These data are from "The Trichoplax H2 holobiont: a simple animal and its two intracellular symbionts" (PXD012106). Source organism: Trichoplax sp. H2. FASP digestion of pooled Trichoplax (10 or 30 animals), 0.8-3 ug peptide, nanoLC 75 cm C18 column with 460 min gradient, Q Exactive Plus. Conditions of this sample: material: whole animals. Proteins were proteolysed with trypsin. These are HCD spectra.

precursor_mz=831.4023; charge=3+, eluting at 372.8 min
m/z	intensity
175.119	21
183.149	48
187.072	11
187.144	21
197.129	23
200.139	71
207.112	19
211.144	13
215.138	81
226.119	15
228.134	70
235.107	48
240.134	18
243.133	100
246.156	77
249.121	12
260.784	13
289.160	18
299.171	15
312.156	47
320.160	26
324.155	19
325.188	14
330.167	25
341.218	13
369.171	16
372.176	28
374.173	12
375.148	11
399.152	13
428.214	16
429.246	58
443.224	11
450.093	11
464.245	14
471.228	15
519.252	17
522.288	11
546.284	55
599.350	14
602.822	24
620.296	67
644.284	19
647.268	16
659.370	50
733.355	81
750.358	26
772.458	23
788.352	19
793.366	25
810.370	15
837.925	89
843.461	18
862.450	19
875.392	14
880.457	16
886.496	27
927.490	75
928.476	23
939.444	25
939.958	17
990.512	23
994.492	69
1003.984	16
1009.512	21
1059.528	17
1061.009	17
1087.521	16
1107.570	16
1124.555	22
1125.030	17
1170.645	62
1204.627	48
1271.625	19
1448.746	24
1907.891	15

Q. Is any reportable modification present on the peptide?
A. No, nothing to report.

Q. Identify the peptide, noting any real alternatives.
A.
1. NIAESESSPPEFPINFLTTENR, probability 99%

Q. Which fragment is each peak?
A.
- y14^2, 837.93
- a2, 200.14
- b2, 228.13
- y8, 994.49
- y5, 620.30
- y10, 1204.63
- y10^2, 602.82
- y1, 175.12
- internal PPE, 324.16
- y7-18, 862.45
- b6, 644.28
- y2, 289.16
- y4, 519.25
- b4, 428.21
- y9, 1107.57
- y7, 880.46
- b3, 299.17
- internal PIN, 325.19
- internal PEF, 374.17
Likely interfering peptide: LTDYGNLNILREEL, 2+, precursor 831.94. Ions: b2 215.14, b3 330.17, y4 546.28, y5 659.37, y6 772.46, y7 886.50, y10 1170.65